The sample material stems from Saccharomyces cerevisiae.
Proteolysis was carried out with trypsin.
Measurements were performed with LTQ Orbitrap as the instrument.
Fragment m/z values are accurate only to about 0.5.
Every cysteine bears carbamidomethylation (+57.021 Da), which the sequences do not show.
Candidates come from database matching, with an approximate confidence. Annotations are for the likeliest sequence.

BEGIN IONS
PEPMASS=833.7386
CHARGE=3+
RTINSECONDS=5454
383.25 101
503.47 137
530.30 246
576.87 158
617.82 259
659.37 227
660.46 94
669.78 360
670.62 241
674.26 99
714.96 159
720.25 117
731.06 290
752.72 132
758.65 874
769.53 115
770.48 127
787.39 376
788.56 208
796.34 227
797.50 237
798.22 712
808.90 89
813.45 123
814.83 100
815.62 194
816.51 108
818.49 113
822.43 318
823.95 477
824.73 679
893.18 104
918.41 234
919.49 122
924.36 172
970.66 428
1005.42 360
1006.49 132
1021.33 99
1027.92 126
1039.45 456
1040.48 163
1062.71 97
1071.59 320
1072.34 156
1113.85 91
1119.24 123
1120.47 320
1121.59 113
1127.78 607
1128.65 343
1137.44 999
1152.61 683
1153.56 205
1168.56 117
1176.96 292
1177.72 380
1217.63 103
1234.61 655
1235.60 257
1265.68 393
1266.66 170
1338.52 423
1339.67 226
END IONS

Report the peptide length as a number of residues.
21 residues long.

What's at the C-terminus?
K (lysine).

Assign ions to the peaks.
383.25	y3 +HVK
530.30	y4 +F
659.37	y5 +E
787.39	y6 +Q
918.41	y7 +M
1005.42	y8 +S
503.47	y8 2+
1120.47	y9 +D
1234.61	y10 +N
617.82	y10 2+
674.26	y11 2+ +I
731.06	y12 2+ +L
970.66	y16 2+
1027.92	y17 2+ +D
1071.59	y18 2+ +S
714.96	y18 3+
1137.44	y19 2+ +M
758.65	y19 3+
796.34	y20 3+ +L
924.36	b8
1039.45	b9 +D
1152.61	b10 +L
576.87	b10 2+
1265.68	b11 +I
1127.78	b19 2+
1176.96	b20 2+ +V
660.46	y5 M+1
919.49	y7 M+1
1006.49	y8 M+1
1040.48	b9 M+1
1121.59	y9 M+1
1153.56	b10 M+1
1235.60	y10 M+1
1266.66	b11 M+1

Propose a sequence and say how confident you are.
LLMSDHQVDLINDSMQEFHVK, 0.99

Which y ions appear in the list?
y3, y4, y5, y6, y7, y8, y9, y10, y11, y12, y16, y17, y18, y19 and y20.

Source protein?
Ubiquitin-conjugating enzyme E2-24 kDa (UBC8, P28263), residues 15 to 35.

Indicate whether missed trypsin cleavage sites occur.
No site was missed.